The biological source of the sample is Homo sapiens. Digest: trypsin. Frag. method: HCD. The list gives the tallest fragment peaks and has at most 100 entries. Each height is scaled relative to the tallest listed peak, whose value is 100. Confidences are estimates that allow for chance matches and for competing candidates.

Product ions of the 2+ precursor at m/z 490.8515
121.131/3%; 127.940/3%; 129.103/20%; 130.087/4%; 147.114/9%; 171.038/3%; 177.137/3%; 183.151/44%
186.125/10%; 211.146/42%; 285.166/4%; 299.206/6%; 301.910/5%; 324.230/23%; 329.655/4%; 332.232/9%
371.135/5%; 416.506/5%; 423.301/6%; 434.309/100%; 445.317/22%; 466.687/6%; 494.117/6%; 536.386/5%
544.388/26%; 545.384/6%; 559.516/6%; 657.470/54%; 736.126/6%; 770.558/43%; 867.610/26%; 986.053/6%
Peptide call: LPLLVIGKK 99%
Modified residues: none; Theoretical neutral mass: 979.6794 Da; Error: +9.2 ppm; Share of listed intensity explained: 85%; Cleavages seen: 7 of 8; Source protein: Tigger transposable element-derived protein 4 (TIGD4, Q8IY51); Position in protein: 228-236; Neutral mass: 979.688 Da
Annotation:
mz,ion
147.114,y1
332.232,y3
445.317,y4
544.388,y5
657.470,y6
770.558,y7
867.610,y8
434.309,y8(2+)
211.146,b2
324.230,b3
536.386,b5
129.103,y1-H2O
130.087,y1-NH3
183.151,a2
186.125,int. GK
423.301,int. PLLV